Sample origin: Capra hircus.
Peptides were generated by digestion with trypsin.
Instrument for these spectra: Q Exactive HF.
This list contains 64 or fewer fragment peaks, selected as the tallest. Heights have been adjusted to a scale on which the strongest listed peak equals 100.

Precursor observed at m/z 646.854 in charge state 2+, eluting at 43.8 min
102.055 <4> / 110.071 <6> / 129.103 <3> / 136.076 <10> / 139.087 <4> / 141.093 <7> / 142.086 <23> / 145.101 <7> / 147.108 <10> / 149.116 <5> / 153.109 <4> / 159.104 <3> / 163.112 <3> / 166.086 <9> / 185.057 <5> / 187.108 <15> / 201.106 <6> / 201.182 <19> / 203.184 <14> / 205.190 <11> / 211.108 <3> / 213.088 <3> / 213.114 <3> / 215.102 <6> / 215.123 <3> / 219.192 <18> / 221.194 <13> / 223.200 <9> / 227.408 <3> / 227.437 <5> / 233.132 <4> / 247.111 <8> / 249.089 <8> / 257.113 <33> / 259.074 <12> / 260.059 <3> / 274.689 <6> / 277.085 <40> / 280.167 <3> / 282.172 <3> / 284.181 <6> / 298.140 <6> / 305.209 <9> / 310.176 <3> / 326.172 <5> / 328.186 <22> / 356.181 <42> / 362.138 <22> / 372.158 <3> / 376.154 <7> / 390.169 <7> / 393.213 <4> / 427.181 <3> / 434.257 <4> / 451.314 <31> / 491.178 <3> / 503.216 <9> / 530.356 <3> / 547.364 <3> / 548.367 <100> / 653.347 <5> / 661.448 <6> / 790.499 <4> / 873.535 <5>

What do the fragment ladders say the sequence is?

Precursor at m/z 646.854 and 2+, hence neutral mass 1291.693 Da.

y ladder from the C-terminus, baseline water + proton = 19.018:
y1 451.314: +432.296 = K(+304.21)
y2 548.367: +97.053 = P
y3 661.448: +113.081 = L/I
y4 790.499: +129.051 = E
Delta mass, final y ion to intact peptide (MH+): 502.20 = residues left unassigned

For the b series, read from the N-terminus and start from a proton (1.007):
b1 142.086: +141.079 = V with the terminal +42.01
b2 257.113: +115.027 = D
b3 356.181: +99.068 = V
b4 503.216: +147.035 = M(+15.99)

The spectrum matches [+42.0106]-VDVM[+15.9949]ELPK[+304.2054], whose calculated mass is 1291.700 Da. Caveat: nothing in these steps tells L from I.

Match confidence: 99%
Identified fragments: {"548.367": "y2", "356.181": "b3", "277.085": "internal-M[+15.9949]E", "257.113": "b2", "451.314": "y1", "142.086": "b1", "362.138": "internal-DVM[+15.9949]", "328.186": "a3", "187.108": "internal-DV-CO", "259.074": "internal-M[+15.9949]E-H2O", "503.216": "b4", "249.089": "internal-M[+15.9949]E-CO", "247.111": "internal-VM[+15.9949]", "376.154": "internal-VM[+15.9949]E", "390.169": "internal-M[+15.9949]EL", "215.102": "internal-DV", "661.448": "y3", "873.535": "y5-CH4SO", "102.055": "imm. E", "790.499": "y4", "491.178": "internal-DVM[+15.9949]E", "530.356": "y2-H2O", "372.158": "internal-M[+15.9949]EL-H2O"}